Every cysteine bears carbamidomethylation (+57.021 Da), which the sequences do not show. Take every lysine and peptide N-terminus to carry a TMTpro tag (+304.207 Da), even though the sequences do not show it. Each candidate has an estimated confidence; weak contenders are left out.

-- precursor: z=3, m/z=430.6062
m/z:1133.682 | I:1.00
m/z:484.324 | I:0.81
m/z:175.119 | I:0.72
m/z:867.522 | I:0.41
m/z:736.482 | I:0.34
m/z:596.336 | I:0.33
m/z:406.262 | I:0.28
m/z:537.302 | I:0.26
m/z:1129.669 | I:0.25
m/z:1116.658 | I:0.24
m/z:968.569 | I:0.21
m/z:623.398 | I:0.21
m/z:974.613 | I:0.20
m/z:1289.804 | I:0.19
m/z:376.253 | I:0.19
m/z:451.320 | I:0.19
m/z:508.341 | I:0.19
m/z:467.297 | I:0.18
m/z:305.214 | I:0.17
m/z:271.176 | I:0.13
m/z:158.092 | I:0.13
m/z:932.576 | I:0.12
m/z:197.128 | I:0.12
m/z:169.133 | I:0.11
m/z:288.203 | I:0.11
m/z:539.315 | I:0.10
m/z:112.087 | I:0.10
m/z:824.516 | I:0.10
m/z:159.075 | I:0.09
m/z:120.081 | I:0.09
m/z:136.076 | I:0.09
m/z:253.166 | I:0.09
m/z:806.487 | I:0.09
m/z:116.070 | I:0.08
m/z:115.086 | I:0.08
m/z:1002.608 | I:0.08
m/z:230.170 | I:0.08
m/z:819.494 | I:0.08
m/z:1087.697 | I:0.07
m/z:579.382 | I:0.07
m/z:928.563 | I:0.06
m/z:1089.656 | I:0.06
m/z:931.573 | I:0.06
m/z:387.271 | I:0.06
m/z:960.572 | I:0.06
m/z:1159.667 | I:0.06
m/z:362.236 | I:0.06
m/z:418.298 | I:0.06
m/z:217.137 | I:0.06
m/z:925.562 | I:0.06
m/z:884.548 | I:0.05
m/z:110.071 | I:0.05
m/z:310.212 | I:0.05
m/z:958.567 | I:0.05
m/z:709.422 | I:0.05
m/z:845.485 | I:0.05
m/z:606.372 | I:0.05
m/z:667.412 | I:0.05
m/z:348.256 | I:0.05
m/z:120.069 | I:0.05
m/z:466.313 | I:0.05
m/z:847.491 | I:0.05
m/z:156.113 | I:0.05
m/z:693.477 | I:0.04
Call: TMLRPVLR
ID confidence: 99%
Modified residues: only the fixed ones
Formula: C51[13C]7H105N15[15N]2O13S
Precursor mass error: -0.5 ppm
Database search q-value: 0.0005
Species: Mus musculus
Order not shown by the fragments: L3-R4
Marked peaks:
m/z:1133.682 | I:1.00 | ann:?
m/z:484.324 | I:0.81 | ann:y4
m/z:175.119 | I:0.72 | ann:y1
m/z:867.522 | I:0.41 | ann:y7-NH3
m/z:736.482 | I:0.34 | ann:y6-NH3
m/z:596.336 | I:0.33 | ann:?
m/z:406.262 | I:0.28 | ann:b1
m/z:537.302 | I:0.26 | ann:b2
m/z:1129.669 | I:0.25 | ann:?
m/z:1116.658 | I:0.24 | ann:?
m/z:968.569 | I:0.21 | ann:?
m/z:623.398 | I:0.21 | ann:y5-NH3
m/z:974.613 | I:0.20 | ann:a6
m/z:1289.804 | I:0.19 | ann:precursor
m/z:376.253 | I:0.19 | ann:?
m/z:451.320 | I:0.19 | ann:?
m/z:508.341 | I:0.19 | ann:?
m/z:467.297 | I:0.18 | ann:y4-NH3
m/z:305.214 | I:0.17 | ann:intact tag
m/z:271.176 | I:0.13 | ann:y2-NH3
m/z:158.092 | I:0.13 | ann:y1-NH3
m/z:932.576 | I:0.12 | ann:?
m/z:197.128 | I:0.12 | ann:int(PV)
m/z:169.133 | I:0.11 | ann:int(PV-CO)
m/z:288.203 | I:0.11 | ann:y2
m/z:539.315 | I:0.10 | ann:?
m/z:112.087 | I:0.10 | ann:R-NH3 immonium
m/z:824.516 | I:0.10 | ann:?
m/z:159.075 | I:0.09 | ann:?
m/z:120.081 | I:0.09 | ann:?
m/z:136.076 | I:0.09 | ann:?
m/z:253.166 | I:0.09 | ann:?
m/z:806.487 | I:0.09 | ann:b4
m/z:116.070 | I:0.08 | ann:?
m/z:115.086 | I:0.08 | ann:?
m/z:1002.608 | I:0.08 | ann:b6
m/z:230.170 | I:0.08 | ann:?
m/z:819.494 | I:0.08 | ann:?
m/z:1087.697 | I:0.07 | ann:?
m/z:579.382 | I:0.07 | ann:?
m/z:928.563 | I:0.06 | ann:?
m/z:1089.656 | I:0.06 | ann:?
m/z:931.573 | I:0.06 | ann:?
m/z:387.271 | I:0.06 | ann:y3
m/z:960.572 | I:0.06 | ann:?
m/z:1159.667 | I:0.06 | ann:?
m/z:362.236 | I:0.06 | ann:?
m/z:418.298 | I:0.06 | ann:?
m/z:217.137 | I:0.06 | ann:?
m/z:925.562 | I:0.06 | ann:?
m/z:884.548 | I:0.05 | ann:y7
m/z:110.071 | I:0.05 | ann:?
m/z:310.212 | I:0.05 | ann:int(PVL)
m/z:958.567 | I:0.05 | ann:?
m/z:709.422 | I:0.05 | ann:?
m/z:845.485 | I:0.05 | ann:?
m/z:606.372 | I:0.05 | ann:?
m/z:667.412 | I:0.05 | ann:?
m/z:348.256 | I:0.05 | ann:?
m/z:120.069 | I:0.05 | ann:?
m/z:466.313 | I:0.05 | ann:y4-H2O
m/z:847.491 | I:0.05 | ann:?
m/z:156.113 | I:0.05 | ann:?
m/z:693.477 | I:0.04 | ann:?

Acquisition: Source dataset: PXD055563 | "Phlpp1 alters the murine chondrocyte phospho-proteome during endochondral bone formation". Derived from Mus musculus. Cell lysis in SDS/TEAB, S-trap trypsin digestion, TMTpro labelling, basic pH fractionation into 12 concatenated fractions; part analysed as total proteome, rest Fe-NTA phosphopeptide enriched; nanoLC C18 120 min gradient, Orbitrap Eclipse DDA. Experimental condition: material: chondrocytes; extract: total protein (unenriched); fraction: 03. Peptides were generated by digestion with trypsin.